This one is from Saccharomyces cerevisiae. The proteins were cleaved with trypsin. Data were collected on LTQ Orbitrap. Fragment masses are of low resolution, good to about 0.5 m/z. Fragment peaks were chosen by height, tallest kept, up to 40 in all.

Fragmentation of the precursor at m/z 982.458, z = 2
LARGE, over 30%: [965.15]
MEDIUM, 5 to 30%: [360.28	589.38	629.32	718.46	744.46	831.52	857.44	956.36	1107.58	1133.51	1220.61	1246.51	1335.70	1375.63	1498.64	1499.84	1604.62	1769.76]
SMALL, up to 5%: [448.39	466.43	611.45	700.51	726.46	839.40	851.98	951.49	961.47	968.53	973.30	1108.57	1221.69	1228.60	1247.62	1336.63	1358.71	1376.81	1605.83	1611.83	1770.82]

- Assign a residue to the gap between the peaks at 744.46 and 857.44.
  The step is 112.98; leucine or isoleucine (L/I) has residue mass 113.08 and matches it.

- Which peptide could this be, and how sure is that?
  GHGTLYDLEFLENDQGR (prob. 99%)

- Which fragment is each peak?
  360.28: y3; 448.39: b5-H2O; 466.43: b5; 589.38: y5; 611.45: b6-H2O; 629.32: b6; 700.51: y6-H2O; 718.46: y6; 726.46: b7-H2O; 744.46: b7; 831.52: y7; 839.40: b8-H2O; 857.44: b8; 961.47: y8-NH3; 968.53: b9-H2O; 1107.58: y9; 1108.57: y9 13C; 1133.51: b10; 1220.61: y10; 1221.69: y10 13C; 1228.60: b11-H2O; 1246.51: b11; 1247.62: b11 13C; 1335.70: y11; 1336.63: y11 13C; 1358.71: b12-NH3; 1375.63: b12; 1376.81: b12 13C; 1498.64: y12; 1604.62: b14; 1611.83: y13; 1769.76: y15; 1770.82: y15 13C

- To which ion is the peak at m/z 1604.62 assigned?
  The m/z 1604.62 peak is b14, meaning the first 14 residues (GHGTLYDLEFLEND), charge 1+.

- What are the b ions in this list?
  b5, b6, b7, b8, b10, b11, b12 and b14.

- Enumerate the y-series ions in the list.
  y3, y5, y6, y7, y9, y10, y11, y12, y13 and y15.